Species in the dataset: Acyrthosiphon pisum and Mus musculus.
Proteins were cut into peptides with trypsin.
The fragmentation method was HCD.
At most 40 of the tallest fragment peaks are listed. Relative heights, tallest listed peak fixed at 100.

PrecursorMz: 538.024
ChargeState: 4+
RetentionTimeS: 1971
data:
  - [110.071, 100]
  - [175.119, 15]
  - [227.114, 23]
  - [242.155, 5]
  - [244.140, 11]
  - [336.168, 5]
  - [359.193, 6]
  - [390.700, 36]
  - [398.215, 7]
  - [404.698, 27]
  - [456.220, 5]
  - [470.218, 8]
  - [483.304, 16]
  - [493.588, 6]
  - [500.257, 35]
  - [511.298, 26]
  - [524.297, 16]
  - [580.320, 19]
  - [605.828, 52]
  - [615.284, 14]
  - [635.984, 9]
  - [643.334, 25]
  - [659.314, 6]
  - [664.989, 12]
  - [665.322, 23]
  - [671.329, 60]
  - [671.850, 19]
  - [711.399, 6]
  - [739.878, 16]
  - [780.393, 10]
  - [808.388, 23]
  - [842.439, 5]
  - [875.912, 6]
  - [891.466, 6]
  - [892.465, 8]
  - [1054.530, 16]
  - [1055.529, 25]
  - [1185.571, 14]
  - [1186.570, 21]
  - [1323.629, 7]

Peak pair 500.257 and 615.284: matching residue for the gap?
The gap comes to 115.027. The residue that fits is aspartate (D), residue mass 115.027.

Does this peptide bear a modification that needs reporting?
Yes. Modification list: carbamidomethylation on C6 and a TMTpro tag on K10.

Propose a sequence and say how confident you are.
1) SRPGLC[+57.0215]HMYK[+304.2071]DSHTR (prob. 0.99)

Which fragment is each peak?
110.071: immonium H | 175.119: y1 | 227.114: b2-NH3 | 244.140: b2 | 336.168: b6^2 | 398.215: b4 | 404.698: b7^2 | 470.218: b8^2 | 483.304: a5 | 493.588: y9^3 | 500.257: y4 | 511.298: b5 | 524.297: y6^2 | 605.828: y7^2 | 615.284: y5 | 635.984: y13^3 | 643.334: a6 | 671.329: b6 | 711.399: YK[+304.2071]D internal | 739.878: y9^2 | 780.393: a7 | 808.388: b7 | 842.439: MYK[+304.2071]D internal